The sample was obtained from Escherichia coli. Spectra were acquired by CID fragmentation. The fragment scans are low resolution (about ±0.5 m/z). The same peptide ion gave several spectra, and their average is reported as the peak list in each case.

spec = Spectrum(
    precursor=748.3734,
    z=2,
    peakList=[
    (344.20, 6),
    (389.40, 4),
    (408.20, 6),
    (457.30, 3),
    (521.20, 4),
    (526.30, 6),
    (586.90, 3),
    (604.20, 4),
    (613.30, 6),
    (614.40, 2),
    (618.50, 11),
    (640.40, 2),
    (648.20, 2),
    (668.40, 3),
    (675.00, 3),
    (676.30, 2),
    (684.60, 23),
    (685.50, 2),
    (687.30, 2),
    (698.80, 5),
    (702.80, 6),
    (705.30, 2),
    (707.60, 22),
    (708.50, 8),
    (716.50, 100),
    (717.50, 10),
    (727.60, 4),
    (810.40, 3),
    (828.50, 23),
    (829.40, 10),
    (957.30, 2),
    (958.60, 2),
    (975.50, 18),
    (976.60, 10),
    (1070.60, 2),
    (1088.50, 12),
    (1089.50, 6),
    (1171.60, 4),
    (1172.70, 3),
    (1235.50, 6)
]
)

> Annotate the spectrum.
389.40 (y3) | 408.20 (b3) | 521.20 (b4) | 526.30 (y4) | 613.30 (y5) | 614.40 (y5 M+1) | 618.50 (y10 2+) | 640.40 (a5) | 668.40 (b5) | 675.00 (y11 2+) | 810.40 (y7-H2O) | 828.50 (y7) | 829.40 (y7 M+1) | 958.60 (y8-NH3) | 975.50 (y8) | 976.60 (y8 M+1) | 1070.60 (y9-H2O) | 1088.50 (y9) | 1235.50 (y10)

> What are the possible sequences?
{"M[Oxidation]IM[Oxidation]LFTNSHTIR": 0.99}

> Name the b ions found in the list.
b3, b4 and b5.

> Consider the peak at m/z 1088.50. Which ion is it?
m/z 1088.50 is identified as y9, representing the last 9 residues (LFTNSHTIR), charge 1+.